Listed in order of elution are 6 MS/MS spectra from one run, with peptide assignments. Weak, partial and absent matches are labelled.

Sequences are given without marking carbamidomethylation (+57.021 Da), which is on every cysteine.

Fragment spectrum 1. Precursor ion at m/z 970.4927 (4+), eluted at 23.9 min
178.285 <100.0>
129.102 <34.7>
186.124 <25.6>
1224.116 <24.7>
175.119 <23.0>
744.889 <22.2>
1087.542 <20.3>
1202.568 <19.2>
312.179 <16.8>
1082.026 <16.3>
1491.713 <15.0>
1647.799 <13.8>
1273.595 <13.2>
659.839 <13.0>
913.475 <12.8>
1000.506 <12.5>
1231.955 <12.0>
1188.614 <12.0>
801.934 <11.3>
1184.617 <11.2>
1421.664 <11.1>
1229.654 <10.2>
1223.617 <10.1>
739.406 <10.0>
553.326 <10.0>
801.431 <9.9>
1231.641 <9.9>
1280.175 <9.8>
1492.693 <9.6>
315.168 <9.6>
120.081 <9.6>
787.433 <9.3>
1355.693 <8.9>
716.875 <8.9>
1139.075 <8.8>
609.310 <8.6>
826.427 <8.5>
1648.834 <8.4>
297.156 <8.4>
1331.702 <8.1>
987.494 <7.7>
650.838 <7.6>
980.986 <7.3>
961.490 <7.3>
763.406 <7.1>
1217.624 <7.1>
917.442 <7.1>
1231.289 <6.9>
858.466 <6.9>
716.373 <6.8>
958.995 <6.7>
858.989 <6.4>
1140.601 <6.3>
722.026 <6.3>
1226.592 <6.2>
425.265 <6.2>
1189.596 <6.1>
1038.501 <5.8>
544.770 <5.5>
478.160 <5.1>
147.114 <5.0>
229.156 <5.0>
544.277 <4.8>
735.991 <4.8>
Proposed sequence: GKEFSGRPQMVTLGLLSDQGKGVAFADSSSSWQLHR selected as M+2
Assignment confidence: very strong
PTMs: none; Matched intensity: 57%; Protein match: Steroid 17-alpha-hydroxylase/17,20 lyase (Cyp17a1, P27786); Precursor neutral mass: 3877.942 Da (M+2 peak); Residues the ladder does not order: G1-K2, F4-Q9, M10-V11, Q19-K21, G22-V23, A24-F25
What each peak is: 120.081: imm F; 175.119: y1; 186.124: b2; 297.156: b3-H2O; 312.179: y2; 315.168: b3; 425.265: y3; 544.277: y9^2; 553.326: y4; 609.310: b11^2; 650.838: b12-H2O^2; 659.839: b12^2; 716.373: b13^2; 716.875: b13^2 isotope; 739.406: y5; 744.889: b14^2; 801.431: b15^2; 801.934: b15^2 isotope; 826.427: y6; 913.475: y7; 958.995: b18^2; 980.986: y18^2; 987.494: b9; 1000.506: y8; 1038.501: y19^2; 1082.026: y20^2; 1087.542: y9; 1184.617: b23-H2O^2; 1202.568: y10; 1217.624: b11; 1223.617: y23^2; 1224.116: y23^2 isotope; 1231.289: y34^3; 1273.595: y11; 1280.175: y24^2; 1491.713: y13; 1647.799: y15

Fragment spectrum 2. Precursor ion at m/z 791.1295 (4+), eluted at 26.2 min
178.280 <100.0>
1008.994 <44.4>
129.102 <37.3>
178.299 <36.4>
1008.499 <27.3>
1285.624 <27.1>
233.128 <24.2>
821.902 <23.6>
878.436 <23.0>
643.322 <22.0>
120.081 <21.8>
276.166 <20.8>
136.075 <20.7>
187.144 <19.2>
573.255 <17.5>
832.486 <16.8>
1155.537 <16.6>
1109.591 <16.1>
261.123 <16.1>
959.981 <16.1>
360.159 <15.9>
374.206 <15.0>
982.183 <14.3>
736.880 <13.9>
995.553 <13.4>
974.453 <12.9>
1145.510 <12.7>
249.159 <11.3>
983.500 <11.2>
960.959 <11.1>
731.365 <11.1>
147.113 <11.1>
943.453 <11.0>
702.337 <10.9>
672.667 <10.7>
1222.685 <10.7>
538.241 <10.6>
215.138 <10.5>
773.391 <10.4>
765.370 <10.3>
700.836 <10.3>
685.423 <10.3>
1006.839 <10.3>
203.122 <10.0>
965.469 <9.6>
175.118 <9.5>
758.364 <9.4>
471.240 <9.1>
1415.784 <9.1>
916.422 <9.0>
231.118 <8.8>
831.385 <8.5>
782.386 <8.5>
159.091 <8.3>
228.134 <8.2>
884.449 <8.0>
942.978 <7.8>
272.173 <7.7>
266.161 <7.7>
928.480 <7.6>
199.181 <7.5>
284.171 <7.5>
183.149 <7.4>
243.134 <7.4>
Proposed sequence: CKNWIEENAPYLLEDPTLCAMAEKHK selected as M+1
Assignment confidence: strong
PTMs: only the fixed ones; Matched intensity: 38%; Protein match: Aldo-keto reductase family 1, member C-like (Akr1cl, Q3UXL1); Precursor neutral mass: 3160.489 Da (M+1 peak); Residues the ladder does not order: C1-I5, E7-A9, L13-E14, P16-L18, C19-K24
What each peak is: 129.102: y1-H2O; 136.075: imm Y; 147.113: y1; 159.091: imm W; 266.161: y2-H2O; 284.171: y2; 374.206: int PYL; 573.255: b9^2; 643.322: y11^2; 672.667: y17^3; 700.836: y12^2; 702.337: b5; 821.902: y14^2; 831.385: b6; 878.436: y15^2; 959.981: y16^2; 974.453: y8; 1008.499: y17^2; 1008.994: y17^2 isotope; 1145.510: b9; 1285.624: y11

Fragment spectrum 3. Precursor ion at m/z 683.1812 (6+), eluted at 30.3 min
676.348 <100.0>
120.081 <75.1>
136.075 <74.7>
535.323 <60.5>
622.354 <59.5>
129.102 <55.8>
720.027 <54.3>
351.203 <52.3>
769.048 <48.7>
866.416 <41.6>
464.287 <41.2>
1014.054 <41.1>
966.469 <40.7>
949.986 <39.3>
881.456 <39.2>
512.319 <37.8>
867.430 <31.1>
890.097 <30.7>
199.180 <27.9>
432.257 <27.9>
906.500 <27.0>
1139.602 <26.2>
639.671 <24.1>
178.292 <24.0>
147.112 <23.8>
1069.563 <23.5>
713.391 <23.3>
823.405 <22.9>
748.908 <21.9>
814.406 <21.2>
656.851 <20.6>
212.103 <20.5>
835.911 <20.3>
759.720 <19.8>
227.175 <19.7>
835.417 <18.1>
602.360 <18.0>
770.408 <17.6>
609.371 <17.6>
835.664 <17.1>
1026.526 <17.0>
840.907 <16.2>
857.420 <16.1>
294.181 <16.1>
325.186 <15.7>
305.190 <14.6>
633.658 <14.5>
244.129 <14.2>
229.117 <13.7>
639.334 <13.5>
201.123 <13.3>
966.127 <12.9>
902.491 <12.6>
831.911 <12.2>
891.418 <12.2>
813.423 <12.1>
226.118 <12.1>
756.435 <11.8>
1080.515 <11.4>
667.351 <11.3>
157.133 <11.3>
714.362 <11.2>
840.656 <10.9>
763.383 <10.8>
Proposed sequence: LRLEPFCTQRPYTVHQMFYEALDKYGNLSALGFK selected as M+1
Assignment confidence: very strong
PTMs: only the fixed ones; Matched intensity: 67%; Protein match: Long-chain-fatty-acid--CoA ligase ACSBG1 (Acsbg1, Q99PU5); Precursor neutral mass: 4093.044 Da (M+1 peak); Residues the ladder does not order: L1-E4, C7-V14, G26-L28
What each peak is: 120.081: imm F; 129.102: y1-H2O; 136.075: imm Y; 147.112: y1; 201.123: int TV; 229.117: int LD; 244.129: int DK; 294.181: y2; 305.190: b5^2; 351.203: y3; 464.287: y4; 512.319: b4; 535.323: y5; 609.371: b5; 622.354: y6; 633.658: b15^3; 656.851: y12^2; 676.348: b16^3; 713.391: y13^2; 720.027: b17^3; 748.908: y14^2; 756.435: b6; 769.048: b18^3; 813.423: y15^2; 823.405: b19^3; 866.416: b20^3; 881.456: b14^2; 890.097: b21^3; 906.500: y9; 949.986: b15^2; 966.127: b23^3; 966.469: b23^3 isotope; 1069.563: y10

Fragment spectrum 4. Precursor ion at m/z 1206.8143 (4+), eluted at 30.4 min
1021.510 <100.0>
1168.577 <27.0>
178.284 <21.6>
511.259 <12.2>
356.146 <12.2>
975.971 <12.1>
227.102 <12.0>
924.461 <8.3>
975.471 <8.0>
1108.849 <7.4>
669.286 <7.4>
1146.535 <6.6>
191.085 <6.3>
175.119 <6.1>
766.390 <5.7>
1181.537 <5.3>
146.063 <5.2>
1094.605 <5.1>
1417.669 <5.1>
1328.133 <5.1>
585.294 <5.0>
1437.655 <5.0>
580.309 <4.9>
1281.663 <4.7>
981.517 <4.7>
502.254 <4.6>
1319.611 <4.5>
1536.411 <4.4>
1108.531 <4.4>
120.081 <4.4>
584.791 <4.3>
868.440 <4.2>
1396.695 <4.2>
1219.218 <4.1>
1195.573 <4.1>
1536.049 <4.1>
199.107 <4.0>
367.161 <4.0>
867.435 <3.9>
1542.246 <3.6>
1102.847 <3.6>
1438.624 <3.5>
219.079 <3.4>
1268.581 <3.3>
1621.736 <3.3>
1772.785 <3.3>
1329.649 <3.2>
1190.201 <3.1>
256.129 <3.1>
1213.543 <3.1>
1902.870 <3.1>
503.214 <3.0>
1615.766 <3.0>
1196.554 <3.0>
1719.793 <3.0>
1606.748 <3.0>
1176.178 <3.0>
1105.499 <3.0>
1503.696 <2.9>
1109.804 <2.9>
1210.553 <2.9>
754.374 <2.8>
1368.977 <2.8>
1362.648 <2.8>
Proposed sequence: MSPEEFTEIMNQREQFYHKVN[Deamidated]FSPPGDTSNLFPGTWYLER selected as M+1
Assignment confidence: weak
Lower-ranked matches: MSPEEFTEIMNQREQFYHKVNFSPPGDTSN[Deamidated]LFPGTWYLER selected as M+1 [very weak]; MSPEEFTEIMNQREQFYHKVNFSPPGDTSNLFPGTWYLER selected as M+2 [very weak]
Precursor neutral mass: 4823.228 Da (M+1 peak)
What each peak is under the best match: 120.081: imm F; 175.119: y1; 191.085: a2; 199.107: int PE-CO; 219.079: b2; 227.102: int PE; 256.129: int PGT; 356.146: int PEE; 367.161: int PPGD; 502.254: y8-H2O^2; 503.214: int PEEF; 511.259: y8^2; 580.309: y4; 584.791: y9^2; 585.294: y9^2 isotope; 766.390: y5; 867.435: y6; 868.440: y6 isotope; 924.461: y7; 975.471: y17^2; 975.971: y17^2 isotope; 1021.510: y8; 1168.577: y9; 1181.537: b30^3; 1213.543: b19^2; 1219.218: b31^3; 1281.663: y10; 1319.611: b34^3; 1437.655: b23^2; 1542.246: y26-H2O^2; 1606.748: y27-H2O^2; 1615.766: y27^2

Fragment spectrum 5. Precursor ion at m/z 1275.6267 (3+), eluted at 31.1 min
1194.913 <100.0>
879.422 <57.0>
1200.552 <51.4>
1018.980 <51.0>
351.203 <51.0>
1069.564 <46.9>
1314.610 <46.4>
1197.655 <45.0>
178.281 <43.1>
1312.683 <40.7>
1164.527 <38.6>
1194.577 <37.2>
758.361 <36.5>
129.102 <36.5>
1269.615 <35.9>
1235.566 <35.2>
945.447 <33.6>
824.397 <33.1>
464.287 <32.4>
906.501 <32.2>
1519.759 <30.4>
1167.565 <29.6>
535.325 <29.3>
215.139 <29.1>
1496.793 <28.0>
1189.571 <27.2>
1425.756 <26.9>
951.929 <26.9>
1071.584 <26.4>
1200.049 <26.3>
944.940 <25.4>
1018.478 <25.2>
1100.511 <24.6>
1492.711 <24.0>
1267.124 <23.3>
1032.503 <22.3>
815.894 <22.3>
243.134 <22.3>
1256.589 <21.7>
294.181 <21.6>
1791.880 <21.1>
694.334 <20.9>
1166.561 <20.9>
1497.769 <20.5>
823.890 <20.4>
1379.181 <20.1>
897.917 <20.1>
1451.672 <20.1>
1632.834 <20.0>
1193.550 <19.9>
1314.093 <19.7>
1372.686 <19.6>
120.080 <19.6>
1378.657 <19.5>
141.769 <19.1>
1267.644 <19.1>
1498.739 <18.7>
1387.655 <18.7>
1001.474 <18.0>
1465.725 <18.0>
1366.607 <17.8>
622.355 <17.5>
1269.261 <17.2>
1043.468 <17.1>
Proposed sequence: LEPFCTQRPYTVHQMFYEALDKYGNLSALGFK selected as M+1
Assignment confidence: very strong
PTMs: only the fixed ones; Matched intensity: 58%; Protein match: Long-chain-fatty-acid--CoA ligase ACSBG1 (Acsbg1, Q99PU5); Precursor neutral mass: 3823.858 Da (M+1 peak); Residues the ladder does not order: L1-E2, P3-R8, P9-V12, H13-Q14, Y17-E18, G24-L26, F31-K32
What each peak is: 120.080: imm F; 129.102: y1-H2O; 215.139: a2; 243.134: b2; 294.181: y2; 351.203: y3; 464.287: y4; 535.325: y5; 622.355: y6; 879.422: b14^2; 906.501: y9; 944.940: b15^2; 945.447: b15^2 isotope; 1018.478: b16^2; 1018.980: b16^2 isotope; 1032.503: b8; 1069.564: y10; 1164.527: b18^2; 1166.561: y20^2; 1194.577: y30^3; 1194.913: y30^3 isotope; 1197.655: y11; 1200.049: b19^2; 1200.552: b19^2 isotope; 1256.589: b20^2; 1269.615: prec-NH3^3; 1312.683: y12; 1314.093: b21^2; 1425.756: y13; 1465.725: y25-H2O^2; 1492.711: b12; 1496.793: y14

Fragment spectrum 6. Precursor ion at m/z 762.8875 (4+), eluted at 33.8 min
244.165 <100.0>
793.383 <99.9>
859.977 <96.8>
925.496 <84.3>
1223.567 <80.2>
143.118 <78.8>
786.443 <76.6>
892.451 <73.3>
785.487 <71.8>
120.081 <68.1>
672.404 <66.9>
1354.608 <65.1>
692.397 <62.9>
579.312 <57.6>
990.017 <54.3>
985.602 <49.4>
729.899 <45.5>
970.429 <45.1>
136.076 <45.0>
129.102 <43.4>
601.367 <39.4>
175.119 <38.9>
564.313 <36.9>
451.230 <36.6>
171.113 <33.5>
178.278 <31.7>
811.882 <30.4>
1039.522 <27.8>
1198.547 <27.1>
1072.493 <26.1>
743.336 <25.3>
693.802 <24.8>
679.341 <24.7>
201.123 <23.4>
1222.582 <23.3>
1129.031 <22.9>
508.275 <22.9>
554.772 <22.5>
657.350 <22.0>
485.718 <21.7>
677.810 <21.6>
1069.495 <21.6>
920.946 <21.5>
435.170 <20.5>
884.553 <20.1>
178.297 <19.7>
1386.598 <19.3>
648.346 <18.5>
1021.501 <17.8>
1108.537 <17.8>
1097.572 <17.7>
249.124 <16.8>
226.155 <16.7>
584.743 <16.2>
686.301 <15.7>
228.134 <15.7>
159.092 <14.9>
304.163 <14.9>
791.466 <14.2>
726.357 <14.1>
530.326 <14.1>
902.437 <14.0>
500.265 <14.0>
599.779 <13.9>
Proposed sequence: FTKYWEDVEMFLARPDDLVIATYPK selected as M+1
Assignment confidence: very strong
PTMs: none; Matched intensity: 43%; Protein match: Sulfotransferase 1E1 (Sult1e1, P49891); Precursor neutral mass: 3047.521 Da (M+1 peak); Residues the ladder does not order: F1-T2, K3-W5, E6-D7, A13-D17, T22-Y23, P24-K25
What each peak is: 120.081: imm F; 129.102: y1-H2O; 136.076: imm Y; 159.092: imm W; 226.155: y2-H2O; 244.165: y2; 249.124: b2; 485.718: b7^2; 508.275: y4; 579.312: y5; 599.779: b9^2; 692.397: y6; 726.357: b5; 729.899: y13^2; 786.443: y14^2; 791.466: y7; 859.977: y15^2; 925.496: y16^2; 970.429: b7; 990.017: y17^2; 1069.495: b8; 1072.493: b17^2; 1129.031: b18^2; 1198.547: b9

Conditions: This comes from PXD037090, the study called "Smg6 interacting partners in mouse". The sample was taken from Mus musculus. Adult mouse testis lysate in nondenaturing buffer; IP with anti-SMG6, anti-SMG7 or rabbit IgG on Dynabeads Protein G; washed; nanoLC (C18, 30 min gradient) Orbitrap MS with HCD data-dependent acquisition. Sample details: material: chromatoid body from testis; genotype: Smg6 germ-cell conditional knockout (Ngn3-Cre); extract: DDX4 immunoprecipitation (chromatoid body isolation). Protein digestion was performed with trypsin. Instrument = LTQ Orbitrap Elite; fragmentation = HCD.